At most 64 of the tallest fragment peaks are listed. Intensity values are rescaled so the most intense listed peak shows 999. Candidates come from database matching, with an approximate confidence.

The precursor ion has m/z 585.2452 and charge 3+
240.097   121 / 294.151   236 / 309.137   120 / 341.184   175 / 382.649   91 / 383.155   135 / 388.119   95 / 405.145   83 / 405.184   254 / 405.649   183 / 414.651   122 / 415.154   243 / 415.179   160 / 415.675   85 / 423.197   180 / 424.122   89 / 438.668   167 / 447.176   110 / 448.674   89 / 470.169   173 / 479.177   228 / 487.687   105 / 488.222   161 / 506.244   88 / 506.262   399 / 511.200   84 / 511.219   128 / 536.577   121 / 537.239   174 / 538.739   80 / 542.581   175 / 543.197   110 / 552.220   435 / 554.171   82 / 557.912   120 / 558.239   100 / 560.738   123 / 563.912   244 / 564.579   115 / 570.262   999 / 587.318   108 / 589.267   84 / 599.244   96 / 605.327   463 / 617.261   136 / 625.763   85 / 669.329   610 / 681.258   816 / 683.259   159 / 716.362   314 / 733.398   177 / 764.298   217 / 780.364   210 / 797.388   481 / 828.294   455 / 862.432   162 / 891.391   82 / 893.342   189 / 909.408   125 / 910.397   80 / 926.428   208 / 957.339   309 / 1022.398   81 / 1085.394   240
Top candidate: (-17.03)-QLSESESSLEM(+15.99)DDER (prob. 0.60); or none of these (prob. 0.40)
Precursor neutral mass: 1752.714 Da
Interpreted peaks: [(405.649, "y6 2+"), (511.200, "b5-NH3"), (681.258, "y5"), (926.428, "b9-H2O")]

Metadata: The sample analysed here came from Homo sapiens. Recorded for this sample: material: cerebral cortex; clinical group: chronic traumatic encephalopathy; extract: sarkosyl-insoluble fraction. The protease here was trypsin. The data come from timsTOF Pro.